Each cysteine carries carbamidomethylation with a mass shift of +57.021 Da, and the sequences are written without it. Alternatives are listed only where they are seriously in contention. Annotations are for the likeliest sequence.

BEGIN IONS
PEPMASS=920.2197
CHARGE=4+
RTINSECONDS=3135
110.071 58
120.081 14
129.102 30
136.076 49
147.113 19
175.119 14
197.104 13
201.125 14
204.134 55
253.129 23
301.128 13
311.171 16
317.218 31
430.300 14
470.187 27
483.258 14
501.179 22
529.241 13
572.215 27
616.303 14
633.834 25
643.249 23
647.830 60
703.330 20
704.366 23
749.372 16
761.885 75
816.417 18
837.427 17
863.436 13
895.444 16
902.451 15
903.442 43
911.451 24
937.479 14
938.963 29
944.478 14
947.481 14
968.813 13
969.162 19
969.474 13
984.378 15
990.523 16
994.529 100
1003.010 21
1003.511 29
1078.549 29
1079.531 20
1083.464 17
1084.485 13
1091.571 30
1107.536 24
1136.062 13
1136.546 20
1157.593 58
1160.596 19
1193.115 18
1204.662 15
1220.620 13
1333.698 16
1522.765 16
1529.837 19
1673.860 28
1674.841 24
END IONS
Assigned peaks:
y1 +K 147.113
y2 +G 204.134
y3 +I 317.218
y4 +L 430.300
y8 990.523
y9 +T 1091.571
y10 +I 1204.662
y11 +E 1333.698
y14^2+ +PDQ 837.427
y19^2+ 1078.549
y20^2+ +D 1136.062
y23^3+ +YHI 895.444
b9 994.529
b10 +Y 1157.593
b11^2+ +H 647.830
b12^2+ +I 704.366
b13 +D 1522.765
b13^2+ 761.885
b16^2+ +PAD 903.442
b17^2+ +A 938.963
b18^2+ +K 1003.010
y1-H2O 129.102
b2-NH3 197.104
int(YH) 301.128
int(PDQE) 470.187
int(PADAK) 483.258
int(DYHI) 529.241
H immonium 110.071
F immonium 120.081
Y immonium 136.076
b18^2+ M+1 1003.511
Proposed peptides: {"GRPQEVLVDYHIDPADAKPDQEITFSYYLIGK": "very high, 99%"}
Mods: none | Chemical formula: C168H253N41O52 | Precursor mass error: +2.3 ppm | Taxon: Bos taurus | Peptide ends: one end was not made by the enzyme

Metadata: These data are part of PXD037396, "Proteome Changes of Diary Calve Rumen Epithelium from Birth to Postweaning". Species sampled: Bos taurus. Sample details: strain: Holstein; material: rumen epithelium. Proteolysis: trypsin. Fragmentation was carried out by HCD, with Q Exactive HF as the instrument.